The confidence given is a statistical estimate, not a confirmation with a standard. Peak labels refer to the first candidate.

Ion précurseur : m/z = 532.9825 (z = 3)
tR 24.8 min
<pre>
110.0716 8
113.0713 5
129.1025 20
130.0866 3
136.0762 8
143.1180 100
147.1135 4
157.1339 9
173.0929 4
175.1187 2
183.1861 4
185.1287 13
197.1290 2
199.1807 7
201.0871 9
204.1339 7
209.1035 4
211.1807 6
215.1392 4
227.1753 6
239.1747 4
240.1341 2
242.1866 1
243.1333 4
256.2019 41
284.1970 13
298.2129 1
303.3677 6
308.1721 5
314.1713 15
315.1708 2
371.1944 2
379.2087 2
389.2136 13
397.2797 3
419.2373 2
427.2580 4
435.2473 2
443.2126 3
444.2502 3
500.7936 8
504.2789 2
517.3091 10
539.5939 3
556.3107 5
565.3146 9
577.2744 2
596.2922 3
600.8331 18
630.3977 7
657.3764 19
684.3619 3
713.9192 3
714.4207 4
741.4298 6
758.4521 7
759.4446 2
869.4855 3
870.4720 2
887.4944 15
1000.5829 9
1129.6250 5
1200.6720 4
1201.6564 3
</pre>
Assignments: y1-18 (129.1025), y1-17 (130.0866), a1 (143.1180), y1 (147.1135), int LA-28 (157.1339), int AE-28 (173.0929), int LA (185.1287), int LL-28 (199.1807), int AE (201.0871), y2 (204.1339), int EL-28 (215.1392), int LL (227.1753), int LK (242.1866), int EL (243.1333), a2 (256.2019), b2 (284.1970), int LLA (298.2129), int LAE (314.1713), y3-17 (315.1708), int LEQ (371.1944), y4 (389.2136), b3 (397.2797), int LLAE (427.2580), y8-18^2 (435.2473), int AELE (443.2126), y8^2 (444.2502), y9^2 (500.7936), y5 (517.3091), y10-18^2 (556.3107), y10^2 (565.3146), y11^2 (600.8331), y6 (630.3977), y12^2 (657.3764), y13^2 (713.9192), y13^2 M+1 (714.4207), y7-17 (741.4298), y7 (758.4521), y8-18 (869.4855), y8-17 (870.4720), y8 (887.4944), y9 (1000.5829), y10 (1129.6250), y11 (1200.6720)
Candidate sequences: {"[+57.0215]-ILLAELEQLKGQGK": "favoured"}
Measured neutral mass: 1595.926 Da

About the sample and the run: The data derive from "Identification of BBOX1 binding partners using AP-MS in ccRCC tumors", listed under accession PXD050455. Origin (species): Homo sapiens. Recorded for this sample: material: cell-derived xenograft tumor; extract: HA-agarose immunoprecipitate, tryptic digest. Digestion protease: trypsin. Which instrument and fragmentation? Q Exactive HF and HCD.